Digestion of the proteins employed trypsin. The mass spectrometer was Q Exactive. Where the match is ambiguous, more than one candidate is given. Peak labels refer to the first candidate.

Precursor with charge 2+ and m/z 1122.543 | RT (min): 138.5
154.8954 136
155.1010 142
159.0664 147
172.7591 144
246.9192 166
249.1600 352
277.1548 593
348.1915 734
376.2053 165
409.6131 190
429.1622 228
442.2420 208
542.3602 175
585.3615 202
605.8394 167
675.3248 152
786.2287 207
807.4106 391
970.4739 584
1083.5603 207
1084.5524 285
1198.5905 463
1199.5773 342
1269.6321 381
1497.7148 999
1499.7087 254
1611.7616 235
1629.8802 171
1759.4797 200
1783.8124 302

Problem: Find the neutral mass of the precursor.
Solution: 2243.071 Da, calculated as (m/z − 1.00728) × 2.

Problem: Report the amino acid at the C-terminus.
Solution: It is arginine (R).

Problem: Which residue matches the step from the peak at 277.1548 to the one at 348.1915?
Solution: The gap is 71.0367, which matches alanine (A), residue mass 71.0371.

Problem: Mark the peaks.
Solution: y(7) = 807.41, y(8) = 970.47, y(9) = 1083.56, y(10) = 1198.59, y(11) = 1269.63, y(13) = 1497.71, y(14) = 1611.76, y(16) = 1783.81, b(2) = 277.15, b(3) = 348.19, a(2) = 249.16

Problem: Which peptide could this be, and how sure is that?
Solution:
1) LYAIGDNPMADIYGANLYNR	firm, 99%

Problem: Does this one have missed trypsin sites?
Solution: Missed sites: 0.

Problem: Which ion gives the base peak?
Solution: The peak at m/z 1497.7148 is the ion y(13), which here means the last 13 residues (PMADIYGANLYNR), charge 1+.

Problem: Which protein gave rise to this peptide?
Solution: Haloacid dehalogenase-like hydrolase domain-containing 5 (HDHD5, A0A671U0D4), residues 310 to 329.